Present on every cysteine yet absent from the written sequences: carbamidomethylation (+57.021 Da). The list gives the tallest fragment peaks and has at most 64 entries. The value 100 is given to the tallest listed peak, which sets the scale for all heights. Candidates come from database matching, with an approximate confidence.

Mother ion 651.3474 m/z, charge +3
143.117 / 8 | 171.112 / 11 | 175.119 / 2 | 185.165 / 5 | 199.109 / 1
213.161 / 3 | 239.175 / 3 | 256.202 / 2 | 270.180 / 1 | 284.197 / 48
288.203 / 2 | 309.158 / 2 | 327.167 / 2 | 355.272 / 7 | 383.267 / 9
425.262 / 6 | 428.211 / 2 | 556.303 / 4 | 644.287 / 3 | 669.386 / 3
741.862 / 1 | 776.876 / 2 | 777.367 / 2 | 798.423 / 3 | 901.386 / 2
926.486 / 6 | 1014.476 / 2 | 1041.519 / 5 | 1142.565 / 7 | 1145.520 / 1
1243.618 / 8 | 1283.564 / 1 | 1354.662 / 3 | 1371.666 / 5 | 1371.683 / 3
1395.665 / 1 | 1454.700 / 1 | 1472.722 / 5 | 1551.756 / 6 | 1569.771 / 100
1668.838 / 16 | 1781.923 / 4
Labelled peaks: a2 at 143.12, b2 at 171.11, y1 at 175.12, int LV-CO at 185.17, int PT at 199.11, int LV at 213.16, a3 at 256.20, b3 at 284.20, y2 at 288.20, int PTQ-H2O at 309.16, int PTQ at 327.17, a4 at 355.27, b4 at 383.27, y3 at 425.26, int PTQT at 428.21, y4 at 556.30, int PTQTTD at 644.29, y5 at 669.39, y13-NH3^2 at 776.88, y6 at 798.42, y7 at 926.49, y8 at 1041.52, y9 at 1142.57, y10 at 1243.62, y11 at 1371.67, y12-H2O at 1454.70, y12 at 1472.72, y13-H2O at 1551.76, y13 at 1569.77, y14 at 1668.84, y15 at 1781.92
What it could be:
1. GLLVPTQTTDQELMHLR [0.99]
Formula: C84H142N24O27S
Precursor error: +0.3 ppm
Explained intensity: 93%
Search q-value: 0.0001
Measured neutral mass: 1951.020 Da
Order taken from the database: G1-L2

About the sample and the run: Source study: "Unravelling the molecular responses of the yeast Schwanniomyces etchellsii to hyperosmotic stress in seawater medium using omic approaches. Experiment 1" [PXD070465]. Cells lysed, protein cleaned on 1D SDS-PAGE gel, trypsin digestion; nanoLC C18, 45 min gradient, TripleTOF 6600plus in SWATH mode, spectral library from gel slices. The enzyme used for digestion was trypsin. Instrument: TripleTOF 6600+.